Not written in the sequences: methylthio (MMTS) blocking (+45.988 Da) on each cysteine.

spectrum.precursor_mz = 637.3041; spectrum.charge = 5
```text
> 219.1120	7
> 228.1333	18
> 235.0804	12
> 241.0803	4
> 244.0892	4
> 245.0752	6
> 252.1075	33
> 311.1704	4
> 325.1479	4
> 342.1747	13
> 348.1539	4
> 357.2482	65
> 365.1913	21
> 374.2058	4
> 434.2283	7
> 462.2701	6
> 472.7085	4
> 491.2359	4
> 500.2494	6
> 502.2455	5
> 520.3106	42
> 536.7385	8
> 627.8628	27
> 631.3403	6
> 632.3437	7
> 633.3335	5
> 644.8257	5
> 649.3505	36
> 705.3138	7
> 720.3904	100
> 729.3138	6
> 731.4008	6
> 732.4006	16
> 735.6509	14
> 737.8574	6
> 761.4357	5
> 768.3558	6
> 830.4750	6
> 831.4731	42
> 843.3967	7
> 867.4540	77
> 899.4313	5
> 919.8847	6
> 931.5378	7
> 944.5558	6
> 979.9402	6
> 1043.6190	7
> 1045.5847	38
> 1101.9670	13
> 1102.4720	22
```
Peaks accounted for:
219.1120 internal FA
235.0804 b2-NH3
244.0892 internal NE
245.0752 internal ED
252.1075 b2
348.1539 internal FAE
357.2482 y3
365.1913 b3
374.2058 internal YPI
434.2283 y7 2+
472.7085 b8 2+
502.2455 b4
520.3106 y4
536.7385 b9 2+
631.3403 y5-H2O
649.3505 y5
720.3904 y6
843.3967 b14 2+
867.4540 y7
979.9402 b17 2+
1101.9670 b19 2+
1102.4720 b19 2+ isotope
Peptide: NHLHMSSHQLKNEESGEEDIFAEYPIK (99%)
PTMs: none
Elemental formula: C138H208N38O47S
Calculated monoisotopic mass: 3181.4775 Da
Error: +2.1 ppm
Explained intensity: 63%
Cleavages seen: 13 of 26
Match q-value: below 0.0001
From protein: Protein ECM21 (ECM21, P38167)
Observed mass: 3181.484 Da
Order taken from the database: N1-H2, M5-H8, L10-E14, S15-E17, E18-D19, P25-K27

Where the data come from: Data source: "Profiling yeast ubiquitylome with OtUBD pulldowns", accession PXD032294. Organism: Saccharomyces cerevisiae. Conditions of this sample: material: whole cell lysate, affinity pulldown eluate; medium: YPD; time: mid-exponential phase. Digestion of the proteins employed trypsin. The instrument in this experiment was Q Exactive.